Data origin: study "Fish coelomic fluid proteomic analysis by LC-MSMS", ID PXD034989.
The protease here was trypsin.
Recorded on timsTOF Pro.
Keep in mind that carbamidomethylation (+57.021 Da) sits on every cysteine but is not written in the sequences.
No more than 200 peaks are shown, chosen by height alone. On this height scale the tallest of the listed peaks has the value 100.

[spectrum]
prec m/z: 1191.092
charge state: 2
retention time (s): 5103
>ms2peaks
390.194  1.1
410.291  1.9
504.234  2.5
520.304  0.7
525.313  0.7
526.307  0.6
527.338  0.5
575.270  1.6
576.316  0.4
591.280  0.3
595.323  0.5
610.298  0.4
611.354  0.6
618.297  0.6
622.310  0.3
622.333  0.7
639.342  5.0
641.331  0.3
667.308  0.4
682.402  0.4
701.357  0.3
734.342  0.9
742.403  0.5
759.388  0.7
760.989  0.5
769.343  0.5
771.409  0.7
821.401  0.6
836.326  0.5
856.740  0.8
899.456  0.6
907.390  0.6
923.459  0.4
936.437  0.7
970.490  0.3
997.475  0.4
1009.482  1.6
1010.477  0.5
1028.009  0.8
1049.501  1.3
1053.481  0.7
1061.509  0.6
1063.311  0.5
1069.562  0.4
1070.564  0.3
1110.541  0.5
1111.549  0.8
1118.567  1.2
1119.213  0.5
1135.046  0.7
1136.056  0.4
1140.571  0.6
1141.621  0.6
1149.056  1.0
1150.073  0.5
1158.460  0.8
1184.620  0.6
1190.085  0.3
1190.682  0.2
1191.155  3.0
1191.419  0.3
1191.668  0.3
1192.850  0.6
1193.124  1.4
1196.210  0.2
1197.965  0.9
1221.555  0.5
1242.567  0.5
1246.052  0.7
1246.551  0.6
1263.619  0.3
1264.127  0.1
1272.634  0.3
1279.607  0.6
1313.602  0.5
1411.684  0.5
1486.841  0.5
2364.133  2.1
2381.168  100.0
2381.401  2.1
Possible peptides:
1. LPNLSNPYAVAMTSYALANENK: tentative, 60%
2. other: tentative, 40%
Neutral mass: 2380.169 Da
Interpreted peaks:
y3 390.194
y4 504.234
y5 575.270
b6-NH3 622.310
b6 639.342
y7 759.388
b8 899.456
b9 970.490
y9 1009.482
y9 isotope 1010.477
b10 1069.562
b10 isotope 1070.564
y13 1411.684